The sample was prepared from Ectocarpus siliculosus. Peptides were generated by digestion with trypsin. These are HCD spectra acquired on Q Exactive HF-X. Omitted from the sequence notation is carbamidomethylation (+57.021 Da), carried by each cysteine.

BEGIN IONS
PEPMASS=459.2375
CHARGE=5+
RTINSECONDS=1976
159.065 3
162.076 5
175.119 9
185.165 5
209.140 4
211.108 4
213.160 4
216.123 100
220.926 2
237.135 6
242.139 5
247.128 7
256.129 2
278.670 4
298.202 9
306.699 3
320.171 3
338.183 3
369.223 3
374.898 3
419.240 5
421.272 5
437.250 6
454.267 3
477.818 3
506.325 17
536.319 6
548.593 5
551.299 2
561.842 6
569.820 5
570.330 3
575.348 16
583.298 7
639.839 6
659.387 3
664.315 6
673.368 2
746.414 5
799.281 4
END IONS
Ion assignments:
175.12 y1 +R
659.39 y5
746.41 y6 +S
664.32 y11(2+)
548.59 y14(3+) +STQ
237.14 b2 +VH
338.18 b3 +T
437.25 b4 +V
536.32 b5 +V
419.24 b8(2+) +IST
320.17 b3-H2O
209.14 a2
Ranking:
1. VHTVVISTQHDDDVSNEKIR (confident, 99%)
Mods: none | Calculated monoisotopic mass: 2291.1506 Da | Mass error: +0.2 ppm | Matched intensity: 20% | Organism: Ectocarpus siliculosus | Measured neutral mass: 2291.151 Da | Residues whose order the peaks leave open: V1-H2, S7-T8, H10-V14, N16-I19